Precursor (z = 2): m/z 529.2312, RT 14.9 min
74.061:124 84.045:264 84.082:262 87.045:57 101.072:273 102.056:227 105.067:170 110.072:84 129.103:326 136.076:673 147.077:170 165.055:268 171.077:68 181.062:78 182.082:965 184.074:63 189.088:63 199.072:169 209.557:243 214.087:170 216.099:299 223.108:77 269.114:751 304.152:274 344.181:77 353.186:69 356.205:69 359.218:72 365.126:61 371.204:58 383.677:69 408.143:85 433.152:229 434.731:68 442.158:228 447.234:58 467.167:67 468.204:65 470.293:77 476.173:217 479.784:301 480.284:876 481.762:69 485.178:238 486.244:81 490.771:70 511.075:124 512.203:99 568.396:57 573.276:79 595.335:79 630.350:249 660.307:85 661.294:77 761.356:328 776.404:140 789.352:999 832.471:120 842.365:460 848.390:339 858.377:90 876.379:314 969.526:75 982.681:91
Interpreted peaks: 182.082 y1 +Y, 269.114 y2 +S, 842.365 y7, 216.099 b2 +SQ, 486.244 b4 +NR, 573.276 b5 +S, 660.307 b6 +S, 789.352 b7 +E, 876.379 b8 +S, 199.072 b2-NH3, 858.377 b8-H2O, 761.356 a7, 848.390 a8, 84.045 imm E-H2O, 101.072 imm Q, 102.056 imm E, 136.076 imm Y
Candidate: SQNRSSESY
Certainty: 99%
Chemical formula: C41H64N14O19
Error: +0.6 ppm
Cleavages seen: 6 of 8
From protein: Vacuolar protein sorting-associated protein 8 homolog (VPS8, Q8N3P4)
Species: Homo sapiens
Observed mass: 1056.448 Da
Stretches of unproven order: S1-Q2, N3-R4

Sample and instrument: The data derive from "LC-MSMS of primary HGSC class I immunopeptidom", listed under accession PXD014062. Species: Homo sapiens. Conditions of this sample: material: ovarian tumor tissue; clinical group: high-grade serous ovarian carcinoma; extract: MHC class I immunoprecipitated peptides (W6/32). The peptides were not produced by a protease digestion step. Spectra were acquired on Q Exactive HF.